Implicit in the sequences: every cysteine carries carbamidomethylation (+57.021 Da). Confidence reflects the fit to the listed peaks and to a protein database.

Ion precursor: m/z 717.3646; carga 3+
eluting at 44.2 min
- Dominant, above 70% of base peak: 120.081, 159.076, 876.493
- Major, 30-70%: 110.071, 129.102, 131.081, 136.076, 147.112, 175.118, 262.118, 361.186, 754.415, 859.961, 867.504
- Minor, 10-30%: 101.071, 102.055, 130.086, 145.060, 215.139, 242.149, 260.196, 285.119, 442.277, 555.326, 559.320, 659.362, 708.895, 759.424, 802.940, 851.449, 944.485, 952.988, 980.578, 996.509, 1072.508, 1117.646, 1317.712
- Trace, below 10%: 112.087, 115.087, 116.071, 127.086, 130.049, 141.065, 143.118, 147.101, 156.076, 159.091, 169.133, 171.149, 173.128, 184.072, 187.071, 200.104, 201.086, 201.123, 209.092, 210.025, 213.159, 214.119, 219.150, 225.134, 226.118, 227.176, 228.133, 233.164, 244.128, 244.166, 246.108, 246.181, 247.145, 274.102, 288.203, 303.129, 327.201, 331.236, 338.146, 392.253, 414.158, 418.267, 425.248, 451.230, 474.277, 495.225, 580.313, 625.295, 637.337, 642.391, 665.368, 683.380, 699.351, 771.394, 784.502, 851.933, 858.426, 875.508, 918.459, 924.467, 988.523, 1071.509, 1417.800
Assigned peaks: 147.112 y1; 260.196 y2; 331.236 y3; 418.267 y4; 555.326 y5; 683.380 y6; 754.415 y7; 867.504 y8; 980.578 y9; 1117.646 y10; 559.320 y10^2+; 1317.712 y12; 659.362 y12^2+; 708.895 y13^2+; 759.424 y14^2+; 802.940 y15^2+; 859.961 y16^2+; 924.467 y17^2+; 952.988 y18^2+; 996.509 y19^2+; 159.076 b2; 246.108 b3; 303.129 b4; 129.102 y1-H2O; 130.086 y1-NH3; 201.123 y4-NH3^2+; 665.368 y6-H2O; 425.248 y8-H2O^2+; 851.449 y16-NH3^2+; 944.485 y18-NH3^2+; 141.065 b2-H2O; 285.119 b4-H2O; 414.158 b5-H2O; 131.081 a2; 145.060 int GS; 187.071 int GE; 200.104 int AQ; 201.086 int AE; 227.176 int LI; 274.102 int SGE; 338.146 int AEH; 451.230 int AEHL; 101.071 imm. Q; 102.055 imm. E; 110.071 imm. H
Match: TGSGENSTVAEHLIAQHSAIK [0.99]
Elemental formula: C90H148N28O33 | Theoretical neutral mass: 2149.0764 Da | Error: -2.0 ppm | Backbone bonds with an ion: 18 of 20 | Source protein: COP9 signalosome complex subunit 6 (COPS6, Q7L5N1) | Location: 209-229 | Protein's organism: Homo sapiens | Order taken from the database: T1-G2, A10-E11

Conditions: Material from Homo sapiens was analysed. The sample: material: liver tissue; method: LC-MS/MS, Q Exactive HF. Ion dissociation was performed by HCD.